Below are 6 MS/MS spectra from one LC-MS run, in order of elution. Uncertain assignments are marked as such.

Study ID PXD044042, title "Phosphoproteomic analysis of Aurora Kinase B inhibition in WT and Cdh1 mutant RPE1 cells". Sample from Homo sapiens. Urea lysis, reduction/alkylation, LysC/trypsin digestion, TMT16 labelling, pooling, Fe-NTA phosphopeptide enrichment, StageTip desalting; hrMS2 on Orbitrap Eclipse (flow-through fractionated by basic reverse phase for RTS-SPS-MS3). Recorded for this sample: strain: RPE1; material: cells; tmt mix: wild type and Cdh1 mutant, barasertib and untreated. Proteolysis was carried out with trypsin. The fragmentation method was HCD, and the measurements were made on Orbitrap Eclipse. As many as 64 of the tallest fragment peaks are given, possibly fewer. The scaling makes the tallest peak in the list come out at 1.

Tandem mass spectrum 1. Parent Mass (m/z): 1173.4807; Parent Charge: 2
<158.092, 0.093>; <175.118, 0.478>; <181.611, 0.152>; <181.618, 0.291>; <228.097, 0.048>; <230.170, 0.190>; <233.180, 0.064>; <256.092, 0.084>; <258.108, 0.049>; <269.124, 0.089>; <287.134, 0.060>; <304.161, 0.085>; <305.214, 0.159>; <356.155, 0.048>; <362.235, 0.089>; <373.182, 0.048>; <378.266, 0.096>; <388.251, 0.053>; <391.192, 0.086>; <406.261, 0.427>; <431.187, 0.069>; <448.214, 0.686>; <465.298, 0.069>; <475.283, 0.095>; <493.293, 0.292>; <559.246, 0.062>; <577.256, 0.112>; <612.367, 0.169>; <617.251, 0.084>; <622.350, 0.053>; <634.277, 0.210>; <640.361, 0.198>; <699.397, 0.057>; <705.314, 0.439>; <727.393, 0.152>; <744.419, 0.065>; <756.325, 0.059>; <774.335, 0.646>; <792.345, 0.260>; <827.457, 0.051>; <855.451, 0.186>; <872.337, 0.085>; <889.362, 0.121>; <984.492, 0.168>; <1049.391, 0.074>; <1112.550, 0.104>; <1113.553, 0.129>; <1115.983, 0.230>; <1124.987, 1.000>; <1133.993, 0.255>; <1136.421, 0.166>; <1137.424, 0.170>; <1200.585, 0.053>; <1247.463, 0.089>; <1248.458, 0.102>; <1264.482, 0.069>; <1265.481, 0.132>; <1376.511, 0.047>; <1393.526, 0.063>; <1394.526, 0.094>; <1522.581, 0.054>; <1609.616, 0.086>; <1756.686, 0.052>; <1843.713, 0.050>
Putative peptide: [TMTpro]-TSFSQEQSC[Carbamidomethyl]DS[Phospho]AGEGSER
Estimated probability: 98%
Modified residues: a TMTpro tag on the N-terminus, carbamidomethylation on C9 and phosphorylation on S11; Source protein: Rho GTPase-activating protein 12 (ARHGAP12, Q8IWW6); Position in protein: 191-208; Residues the ladder does not order: S8-S11
Annotation:
175.12 → y1+
304.16 → y2+
391.19 → y3+
448.21 → y4+
577.26 → y5+
634.28 → y6+
705.31 → y7+
406.26 → b1+
493.29 → b2+
640.36 → b3+
727.39 → b4+
855.45 → b5+
984.49 → b6+
1112.55 → b7+
158.09 → y1-NH3+
287.13 → y2-NH3+
373.18 → y3-H2O+
431.19 → y4-NH3+
559.25 → y5-H2O+
617.25 → y6-NH3+
774.34 → y8-H3PO4+
889.36 → y9-H3PO4+
1049.39 → y10-H3PO4+
1136.42 → y11-H3PO4+
1264.48 → y12-H3PO4+
1393.53 → y13-H3PO4+
475.28 → b2-H2O+
622.35 → b3-H2O+
378.27 → a1+
465.30 → a2+
612.37 → a3+
699.40 → a4+
827.46 → a5+
258.11 → int(QE)
305.21 → intact tag
1113.55 → b7+ isotope
1137.42 → y11-H3PO4+ isotope
1394.53 → y13-H3PO4+ isotope

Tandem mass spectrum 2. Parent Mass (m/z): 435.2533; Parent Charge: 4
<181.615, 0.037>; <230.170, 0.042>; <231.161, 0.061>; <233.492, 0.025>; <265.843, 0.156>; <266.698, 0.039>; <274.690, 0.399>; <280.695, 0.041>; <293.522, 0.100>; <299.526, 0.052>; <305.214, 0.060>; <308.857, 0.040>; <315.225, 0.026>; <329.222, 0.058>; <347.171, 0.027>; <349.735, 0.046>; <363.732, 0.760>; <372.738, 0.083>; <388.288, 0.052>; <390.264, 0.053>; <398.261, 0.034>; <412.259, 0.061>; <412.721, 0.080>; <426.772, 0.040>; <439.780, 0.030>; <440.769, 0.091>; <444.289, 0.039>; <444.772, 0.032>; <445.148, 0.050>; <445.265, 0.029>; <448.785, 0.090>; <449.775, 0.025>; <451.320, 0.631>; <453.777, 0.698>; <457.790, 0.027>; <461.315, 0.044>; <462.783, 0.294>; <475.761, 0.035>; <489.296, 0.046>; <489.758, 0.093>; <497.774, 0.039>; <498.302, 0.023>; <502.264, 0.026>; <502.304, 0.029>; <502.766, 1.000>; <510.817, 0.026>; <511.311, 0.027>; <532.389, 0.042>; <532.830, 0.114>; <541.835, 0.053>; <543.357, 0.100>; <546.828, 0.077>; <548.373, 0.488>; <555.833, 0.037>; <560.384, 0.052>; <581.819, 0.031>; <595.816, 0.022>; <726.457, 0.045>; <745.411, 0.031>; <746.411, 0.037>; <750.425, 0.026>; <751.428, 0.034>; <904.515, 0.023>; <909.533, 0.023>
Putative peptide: [TMTpro]-RVPS[Phospho]PTPAPK[TMTpro]
Estimated probability: 98%
Modified residues: a TMTpro tag on the N-terminus, phosphorylation on S4 and a TMTpro tag on K10; Source protein: Serine/arginine repetitive matrix protein 2 (SRRM2, Q9UQ35); Position in protein: 2578-2587; Residues the ladder does not order: P5-A8
Annotation:
451.32 → y1+
548.37 → y2+
274.69 → y2++
461.32 → b1+
231.16 → b1++
560.38 → b2+
280.70 → b2++
329.22 → b3++
412.72 → b4++
595.82 → b8++
543.36 → b2-NH3+
726.46 → b4-H3PO4+
363.73 → b4-H3PO4++
412.26 → b5-H3PO4++
462.78 → b6-H3PO4++
502.77 → b6-H2O++
511.31 → b7-H3PO4++
546.83 → b8-H3PO4++
532.39 → a2+
305.21 → intact tag

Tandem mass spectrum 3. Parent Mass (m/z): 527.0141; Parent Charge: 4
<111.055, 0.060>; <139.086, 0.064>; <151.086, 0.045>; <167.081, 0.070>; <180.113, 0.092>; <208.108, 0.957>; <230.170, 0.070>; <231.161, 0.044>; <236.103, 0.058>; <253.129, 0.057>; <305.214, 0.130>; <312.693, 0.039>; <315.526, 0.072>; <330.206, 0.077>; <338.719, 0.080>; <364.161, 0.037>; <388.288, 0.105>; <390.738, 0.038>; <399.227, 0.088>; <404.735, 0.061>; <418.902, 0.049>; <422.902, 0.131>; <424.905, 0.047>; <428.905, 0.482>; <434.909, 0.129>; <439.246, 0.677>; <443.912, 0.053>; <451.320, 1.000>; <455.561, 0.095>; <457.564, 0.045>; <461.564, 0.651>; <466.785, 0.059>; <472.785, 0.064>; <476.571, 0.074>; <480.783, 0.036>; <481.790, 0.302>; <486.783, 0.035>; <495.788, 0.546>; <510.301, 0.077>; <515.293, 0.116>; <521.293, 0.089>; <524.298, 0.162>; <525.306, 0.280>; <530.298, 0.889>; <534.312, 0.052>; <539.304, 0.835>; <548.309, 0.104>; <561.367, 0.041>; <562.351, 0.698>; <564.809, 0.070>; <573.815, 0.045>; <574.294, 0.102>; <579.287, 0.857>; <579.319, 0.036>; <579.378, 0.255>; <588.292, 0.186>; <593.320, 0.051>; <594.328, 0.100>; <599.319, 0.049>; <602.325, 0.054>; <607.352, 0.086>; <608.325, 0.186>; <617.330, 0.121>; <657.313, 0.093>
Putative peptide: [TMTpro]-RYPSS[Phospho]ISSS[Phospho]PQK[TMTpro]
Estimated probability: 75%
Alternative assignments: [TMTpro]-RYPSS[Phospho]ISS[Phospho]SPQK[TMTpro], 15%
Positional isomers that this scan does not fully resolve.
Source protein: Ubiquitin-associated protein 2-like (UBAP2L, Q14157); Position in protein: 601-612
Annotation (first sequence):
451.32 → y1+
579.38 → y2+
338.72 → y3++
231.16 → b1++
312.69 → b2++
404.74 → b4++
588.29 → b7++
561.37 → y2-H2O+
562.35 → y2-NH3+
330.21 → y3-NH3++
607.35 → b2-NH3+
439.25 → b5-H3PO4++
495.79 → b6-H3PO4++
539.30 → b7-H3PO4++
579.29 → b7-H2O++
305.21 → intact tag

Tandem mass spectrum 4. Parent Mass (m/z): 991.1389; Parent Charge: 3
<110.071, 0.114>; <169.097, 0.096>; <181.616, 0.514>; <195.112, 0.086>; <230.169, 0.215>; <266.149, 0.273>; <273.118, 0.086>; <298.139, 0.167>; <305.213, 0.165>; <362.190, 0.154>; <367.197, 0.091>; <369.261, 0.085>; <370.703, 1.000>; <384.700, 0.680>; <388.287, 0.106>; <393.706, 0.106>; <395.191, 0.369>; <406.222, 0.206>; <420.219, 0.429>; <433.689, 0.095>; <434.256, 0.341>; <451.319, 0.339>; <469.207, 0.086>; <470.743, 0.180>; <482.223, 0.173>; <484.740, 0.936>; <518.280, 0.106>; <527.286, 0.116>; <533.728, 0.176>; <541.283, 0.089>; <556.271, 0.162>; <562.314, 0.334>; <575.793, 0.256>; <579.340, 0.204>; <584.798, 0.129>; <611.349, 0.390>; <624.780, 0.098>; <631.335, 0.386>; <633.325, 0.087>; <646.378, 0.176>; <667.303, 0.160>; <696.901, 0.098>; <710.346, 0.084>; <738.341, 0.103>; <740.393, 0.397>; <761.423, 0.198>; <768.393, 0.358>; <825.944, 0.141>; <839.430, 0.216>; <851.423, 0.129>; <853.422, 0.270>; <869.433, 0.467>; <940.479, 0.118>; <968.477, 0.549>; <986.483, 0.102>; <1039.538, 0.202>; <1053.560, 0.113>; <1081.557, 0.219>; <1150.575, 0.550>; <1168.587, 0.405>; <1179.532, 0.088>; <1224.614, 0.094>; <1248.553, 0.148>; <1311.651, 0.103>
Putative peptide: [TMTpro]-EQS[Phospho]HAEISPPAESGQAVEEC[Carbamidomethyl]K[TMTpro]
Estimated probability: 99%
Modified residues: a TMTpro tag on the N-terminus, phosphorylation on S3, carbamidomethylation on C20 and a TMTpro tag on K21; Source protein: A-kinase anchor protein 12 (AKAP12, Q02952); Position in protein: 246-266; Residues the ladder does not order: S3-H4, P9-E12, G14-Q15, A16-V17
Annotation:
451.32 → y1+
611.35 → y2+
740.39 → y3+
370.70 → y3++
869.43 → y4+
1039.54 → y6+
1224.61 → y8+
1311.65 → y9+
853.42 → y13++
434.26 → b1+
562.31 → b2+
433.69 → b4++
469.21 → b5++
533.73 → b6++
1179.53 → b7+
362.19 → y3-NH3++
851.42 → y4-H2O+
1150.58 → y7-NH3+
575.79 → y7-NH3++
631.34 → b3-H3PO4+
768.39 → b4-H3PO4+
384.70 → b4-H3PO4++
839.43 → b5-H3PO4+
420.22 → b5-H3PO4++
968.48 → b6-H3PO4+
484.74 → b6-H3PO4++
1081.56 → b7-H3PO4+
541.28 → b7-H3PO4++
1168.59 → b8-H3PO4+
1248.55 → b8-H2O+
584.80 → b8-H3PO4++
624.78 → b8-H2O++
633.33 → b9-H3PO4++
169.10 → int(PA)
195.11 → int(PP)
266.15 → int(PPA)
273.12 → int(SGQ)
298.14 → int(PAE)
395.19 → int(PPAE)
482.22 → int(PPAES)
110.07 → H immonium
305.21 → intact tag

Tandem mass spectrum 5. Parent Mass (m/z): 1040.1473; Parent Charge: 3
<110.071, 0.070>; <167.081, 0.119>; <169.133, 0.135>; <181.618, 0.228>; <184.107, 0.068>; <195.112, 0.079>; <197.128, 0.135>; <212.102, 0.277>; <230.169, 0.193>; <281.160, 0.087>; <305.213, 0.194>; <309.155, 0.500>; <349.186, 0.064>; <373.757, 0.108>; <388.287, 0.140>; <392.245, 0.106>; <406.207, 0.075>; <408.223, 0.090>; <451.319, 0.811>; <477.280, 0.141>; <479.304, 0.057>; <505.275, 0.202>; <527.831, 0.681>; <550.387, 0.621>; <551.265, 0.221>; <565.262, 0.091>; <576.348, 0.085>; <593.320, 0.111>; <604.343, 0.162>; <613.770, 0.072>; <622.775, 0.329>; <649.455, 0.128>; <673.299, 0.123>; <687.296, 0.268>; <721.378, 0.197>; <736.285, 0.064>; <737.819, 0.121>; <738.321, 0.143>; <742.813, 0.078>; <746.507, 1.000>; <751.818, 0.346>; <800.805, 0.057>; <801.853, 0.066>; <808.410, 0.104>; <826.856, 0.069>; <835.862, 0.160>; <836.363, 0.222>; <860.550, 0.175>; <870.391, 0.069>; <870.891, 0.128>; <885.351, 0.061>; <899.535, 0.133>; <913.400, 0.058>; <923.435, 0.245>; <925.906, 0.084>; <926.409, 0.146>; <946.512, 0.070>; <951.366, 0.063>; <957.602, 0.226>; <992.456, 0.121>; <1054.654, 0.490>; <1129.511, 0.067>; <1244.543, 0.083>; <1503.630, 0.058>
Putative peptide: [TMTpro]-SNSQSDS[Phospho]HDEEVS[Phospho]PTPPNPVVK[TMTpro]
Estimated probability: 65%
Alternative assignments: [TMTpro]-SNSQSDS[Phospho]HDEEVSPT[Phospho]PPNPVVK[TMTpro], 35%
Positional isomers that this scan does not fully resolve.
Source protein: cAMP-dependent protein kinase type I-beta regulatory subunit (PRKAR1B, P31321); Position in protein: 71-92
Annotation (first sequence):
451.32 → y1+
550.39 → y2+
649.46 → y3+
746.51 → y4+
373.76 → y4++
860.55 → y5+
957.60 → y6+
479.30 → y6++
1054.65 → y7+
527.83 → y7++
392.25 → b1+
593.32 → b3+
721.38 → b4+
808.41 → b5+
923.44 → b6+
736.29 → b10++
800.81 → b11++
992.46 → b7-H3PO4+
1129.51 → b8-H3PO4+
565.26 → b8-H3PO4++
1244.54 → b9-H3PO4+
622.78 → b9-H3PO4++
687.30 → b10-H3PO4++
751.82 → b11-H3PO4++
169.13 → int(PV-CO)
184.11 → int(PN-CO)
195.11 → int(PP)
197.13 → int(PV)
212.10 → int(PN)
309.16 → int(PPN)
406.21 → int(PPNP)
408.22 → int(PNPV)
505.28 → int(PPNPV)
604.34 → int(PPNPVV)
110.07 → H immonium
305.21 → intact tag

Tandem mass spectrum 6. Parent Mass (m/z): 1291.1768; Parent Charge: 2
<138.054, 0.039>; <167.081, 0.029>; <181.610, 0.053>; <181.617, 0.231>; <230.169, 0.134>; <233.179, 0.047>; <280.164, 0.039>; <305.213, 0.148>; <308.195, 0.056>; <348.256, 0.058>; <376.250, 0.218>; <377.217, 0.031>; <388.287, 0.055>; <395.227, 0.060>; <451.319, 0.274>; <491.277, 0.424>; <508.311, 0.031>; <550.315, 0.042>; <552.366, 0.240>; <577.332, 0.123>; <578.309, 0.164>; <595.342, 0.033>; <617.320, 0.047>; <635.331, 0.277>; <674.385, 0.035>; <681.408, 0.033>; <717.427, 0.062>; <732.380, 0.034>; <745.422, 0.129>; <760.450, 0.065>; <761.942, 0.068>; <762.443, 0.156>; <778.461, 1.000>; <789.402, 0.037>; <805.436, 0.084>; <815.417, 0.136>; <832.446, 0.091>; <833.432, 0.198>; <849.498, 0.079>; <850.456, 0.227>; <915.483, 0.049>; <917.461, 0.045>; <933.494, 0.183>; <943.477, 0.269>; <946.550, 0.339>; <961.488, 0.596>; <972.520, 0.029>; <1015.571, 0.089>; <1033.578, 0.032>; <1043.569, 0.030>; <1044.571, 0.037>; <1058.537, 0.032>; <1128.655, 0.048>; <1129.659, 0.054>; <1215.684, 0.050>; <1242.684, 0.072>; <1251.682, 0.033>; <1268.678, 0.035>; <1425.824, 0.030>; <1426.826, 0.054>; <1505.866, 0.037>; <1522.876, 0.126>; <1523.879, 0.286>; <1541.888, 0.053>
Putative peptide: [TMTpro]-ADSGPTQPPLSLS[Phospho]PAPETK[TMTpro]
Estimated probability: 90%
Alternative assignments: [TMTpro]-ADSGPTQPPLS[Phospho]LSPAPETK[TMTpro], 5%
Positional isomers that this scan does not fully resolve.
Modified residues: a TMTpro tag on the N-terminus, phosphorylation on S13 and a TMTpro tag on K19; Source protein: Protein transport protein Sec16A (SEC16A, O15027); Position in protein: 2071-2089; Residues the ladder does not order: P9-L10, S11-S13
Annotation (first sequence):
451.32 → y1+
552.37 → y2+
681.41 → y3+
778.46 → y4+
849.50 → y5+
946.55 → y6+
376.25 → b1+
491.28 → b2+
578.31 → b3+
635.33 → b4+
732.38 → b5+
833.43 → b6+
961.49 → b7+
1058.54 → b8+
1268.68 → b10+
760.45 → y4-H2O+
1015.57 → y7-H3PO4+
1128.66 → y8-H3PO4+
1215.68 → y9-H3PO4+
1425.82 → y11-H3PO4+
1522.88 → y12-H3PO4+
761.94 → y12-H3PO4++
617.32 → b4-H2O+
815.42 → b6-H2O+
943.48 → b7-H2O+
348.26 → a1+
550.32 → a3+
805.44 → a6+
933.49 → a7+
308.20 → int(PPL)
395.23 → int(PPLS)
508.31 → int(PPLSL)
305.21 → intact tag
1129.66 → y8-H3PO4+ isotope